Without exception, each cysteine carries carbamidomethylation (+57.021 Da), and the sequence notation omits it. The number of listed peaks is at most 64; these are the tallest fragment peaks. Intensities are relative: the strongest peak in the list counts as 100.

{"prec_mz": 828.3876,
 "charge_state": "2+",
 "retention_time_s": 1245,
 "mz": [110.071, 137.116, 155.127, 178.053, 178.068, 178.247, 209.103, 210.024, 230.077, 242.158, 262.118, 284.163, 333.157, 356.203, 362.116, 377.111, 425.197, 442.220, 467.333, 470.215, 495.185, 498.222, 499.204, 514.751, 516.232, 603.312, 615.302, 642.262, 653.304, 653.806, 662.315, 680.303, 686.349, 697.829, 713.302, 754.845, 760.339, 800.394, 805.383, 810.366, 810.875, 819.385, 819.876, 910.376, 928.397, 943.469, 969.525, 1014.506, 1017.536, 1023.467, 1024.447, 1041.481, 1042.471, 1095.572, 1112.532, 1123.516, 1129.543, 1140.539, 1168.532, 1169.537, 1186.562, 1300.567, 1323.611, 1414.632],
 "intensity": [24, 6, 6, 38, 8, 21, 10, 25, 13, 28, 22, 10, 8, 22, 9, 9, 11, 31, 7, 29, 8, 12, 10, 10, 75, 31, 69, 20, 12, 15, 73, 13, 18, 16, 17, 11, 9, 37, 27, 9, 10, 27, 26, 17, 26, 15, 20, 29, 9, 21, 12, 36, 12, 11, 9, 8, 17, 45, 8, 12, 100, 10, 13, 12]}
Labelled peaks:
ion	m/z
y1 +K[+8.0142]	155.127
y2 +S	242.158
y3 +N	356.203
y4 +C	516.232
y5 +V	615.302
y8 +NTI	943.469
y9 +A	1014.506
y10 +D	1129.543
y11 +G	1186.562
y12 +H	1323.611
y12^2	662.315
y13^2 +A	697.829
y14^2 +N	754.845
b2 +FN	262.118
b3 +A	333.157
b4 +H	470.215
b6 +GD	642.262
b7 +A	713.302
b9 +NT	928.397
b10 +I	1041.481
b11 +V	1140.539
b12 +C	1300.567
b13 +N	1414.632
y1-H2O	137.116
y4-H2O	498.222
y4-NH3	499.204
y10-NH3	1112.532
y11-H2O	1168.532
y11-NH3	1169.537
y12-H2O^2	653.304
y12-NH3^2	653.806
b9-H2O	910.376
b10-H2O	1023.467
b10-NH3	1024.447
b11-NH3	1123.516
a4	442.220
parent-H2O^2	819.385
parent-NH3^2	819.876
internal AH	209.103
internal CNS	362.116
immonium H	110.071
Sequence: FNAHGDANTIVCNSK[+8.0142]
Estimated probability: 99%
Modified residues: a heavy SILAC label on K15; Theoretical neutral mass: 1654.7613 Da; Mass error: -0.4 ppm; Intensity explained: 73%; Bonds covered: 13 of 14; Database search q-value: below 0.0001; Protein: Galectin-1 (LGALS1, P09382); Position in protein: 50-64; Organism: Homo sapiens; Neutral mass: 1654.761 Da; Stretches of unproven order: N8-T9

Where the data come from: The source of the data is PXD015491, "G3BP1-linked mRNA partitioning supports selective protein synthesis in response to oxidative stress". Sample origin: Homo sapiens. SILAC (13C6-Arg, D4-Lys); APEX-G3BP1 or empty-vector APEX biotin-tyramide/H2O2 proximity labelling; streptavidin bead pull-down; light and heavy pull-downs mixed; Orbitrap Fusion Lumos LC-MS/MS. Conditions of this sample: strain: PC-3; material: cells; extract: streptavidin pull-down of APEX-biotinylated proteins; silac mix: light empty-vector APEX control and heavy APEX-G3BP1. Digestion was done with trypsin. The spectra come from Orbitrap Fusion Lumos, and fragmentation was by HCD.